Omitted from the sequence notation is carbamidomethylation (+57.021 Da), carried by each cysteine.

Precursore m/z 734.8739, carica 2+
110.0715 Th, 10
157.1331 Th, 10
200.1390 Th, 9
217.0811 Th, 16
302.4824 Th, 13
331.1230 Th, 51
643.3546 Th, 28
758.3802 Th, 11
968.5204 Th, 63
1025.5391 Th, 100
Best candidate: TDNIGPIDASVNPR
Chance of being right: 0.90
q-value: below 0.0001; Order not shown by the fragments: T1-D2, P6-I7, A9-R14
Peak identities:
110.0715 Th, 10 = unassigned
157.1331 Th, 10 = unassigned
200.1390 Th, 9 = unassigned
217.0811 Th, 16 = b2
302.4824 Th, 13 = unassigned
331.1230 Th, 51 = b3
643.3546 Th, 28 = y6
758.3802 Th, 11 = y7
968.5204 Th, 63 = y9
1025.5391 Th, 100 = y10

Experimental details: Sample origin: Microbacterium sp. Recorded for this sample: strain: HG3. Digest: trypsin. Acquired on Q Exactive HF.